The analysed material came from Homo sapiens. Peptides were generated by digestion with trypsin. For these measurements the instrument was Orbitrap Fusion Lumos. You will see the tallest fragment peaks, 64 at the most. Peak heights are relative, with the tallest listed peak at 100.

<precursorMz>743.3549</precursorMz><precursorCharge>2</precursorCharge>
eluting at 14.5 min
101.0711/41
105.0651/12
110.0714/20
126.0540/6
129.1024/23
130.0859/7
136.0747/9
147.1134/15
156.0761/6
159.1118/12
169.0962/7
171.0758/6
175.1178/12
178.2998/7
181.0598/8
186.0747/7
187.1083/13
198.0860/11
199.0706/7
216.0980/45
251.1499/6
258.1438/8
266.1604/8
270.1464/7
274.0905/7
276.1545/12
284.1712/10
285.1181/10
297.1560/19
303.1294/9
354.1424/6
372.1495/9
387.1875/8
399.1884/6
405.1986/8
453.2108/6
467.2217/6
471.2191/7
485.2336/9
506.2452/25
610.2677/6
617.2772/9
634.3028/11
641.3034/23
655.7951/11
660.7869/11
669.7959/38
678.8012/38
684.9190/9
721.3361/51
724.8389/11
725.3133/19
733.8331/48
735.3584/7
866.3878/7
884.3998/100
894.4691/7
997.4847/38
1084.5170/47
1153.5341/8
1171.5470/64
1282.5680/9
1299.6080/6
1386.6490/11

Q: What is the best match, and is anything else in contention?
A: VSQSSIYSQTEEK
Certainty: 0.99

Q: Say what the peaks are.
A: {"immonium Q": 101.0711, "y1-H2O": 129.1024, "y1-NH3": 130.0859, "immonium Y": 136.0747, "y1": 147.1134, "a2": 159.1118, "b2-H2O": 169.0962, "b2": 187.1083, "int. SQ-H2O": 198.0860, "int. SQ": 216.0980, "y2-H2O": 258.1438, "y2": 276.1545, "int. SQS-H2O": 285.1181, "b3-H2O": 297.1560, "int. SQS": 303.1294, "y3-H2O": 387.1875, "y3": 405.1986, "b5-H2O": 471.2191, "y4": 506.2452, "y5-NH3": 617.2772, "y5": 634.3028, "y11-H2O++": 641.3034, "y6": 721.3361, "y7-H2O": 866.3878, "y7": 884.3998, "y8": 997.4847, "y9": 1084.5170, "y10-H2O": 1153.5341, "y10": 1171.5470, "y11-NH3": 1282.5680, "y11": 1299.6080, "y12": 1386.6490}

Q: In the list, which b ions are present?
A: b2.

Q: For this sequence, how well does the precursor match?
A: Calculated m/z 743.3570 implies an error of -2.8 ppm.

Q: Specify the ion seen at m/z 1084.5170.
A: Ion y9 is the peak at m/z 1084.5170: the last 9 residues (SIYSQTEEK), charge 1+.